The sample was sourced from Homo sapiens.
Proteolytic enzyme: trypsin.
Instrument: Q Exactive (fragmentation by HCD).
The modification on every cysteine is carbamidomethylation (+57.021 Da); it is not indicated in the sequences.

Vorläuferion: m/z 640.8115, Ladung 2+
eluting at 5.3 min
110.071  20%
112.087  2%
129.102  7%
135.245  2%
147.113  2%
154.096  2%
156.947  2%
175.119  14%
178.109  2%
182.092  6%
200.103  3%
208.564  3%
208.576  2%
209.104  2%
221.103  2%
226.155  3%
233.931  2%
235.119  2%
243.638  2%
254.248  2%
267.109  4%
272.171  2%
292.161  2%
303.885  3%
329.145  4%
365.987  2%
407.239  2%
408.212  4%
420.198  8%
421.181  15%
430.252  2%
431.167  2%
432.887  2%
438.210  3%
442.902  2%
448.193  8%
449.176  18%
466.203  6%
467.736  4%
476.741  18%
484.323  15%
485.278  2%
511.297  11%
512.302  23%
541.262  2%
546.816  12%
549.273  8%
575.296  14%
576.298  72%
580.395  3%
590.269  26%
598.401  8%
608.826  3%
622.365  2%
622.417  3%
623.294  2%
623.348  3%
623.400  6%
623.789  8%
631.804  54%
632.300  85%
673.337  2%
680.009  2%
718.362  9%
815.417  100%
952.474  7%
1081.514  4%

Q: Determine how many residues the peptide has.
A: 11 amino acid residues.

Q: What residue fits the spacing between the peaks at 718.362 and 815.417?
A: Gap 97.055: proline (P), residue mass 97.053.

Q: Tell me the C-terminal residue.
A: Arginine, symbol R.

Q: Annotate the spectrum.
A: 815.417 y7; 632.300 precursor-NH3++; 631.804 precursor-H2O++; 590.269 y5; 110.071 immonium H; 449.176 b4-NH3; 476.741 y8++; 175.119 y1; 718.362 y6; 448.193 b4-H2O; 952.474 y8; 466.203 b4; 182.092 b2-H2O; 329.145 b3; 408.212 y7++; 467.736 y8-H2O++; 267.109 internal-EH; 1081.514 y9; 200.103 b2; 438.210 a4; 226.155 internal-PK; 541.262 y9++; 235.119 internal-HP; 112.087 immonium R-NH3; 673.337 b6-H2O

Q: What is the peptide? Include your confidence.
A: QAEHPKPSACR (confidence 99%)

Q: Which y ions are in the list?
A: y1, y5, y6, y7, y8 and y9.

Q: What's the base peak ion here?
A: m/z 815.417 corresponds to y7, i.e. the last 7 residues (PKPSACR), charge 1+.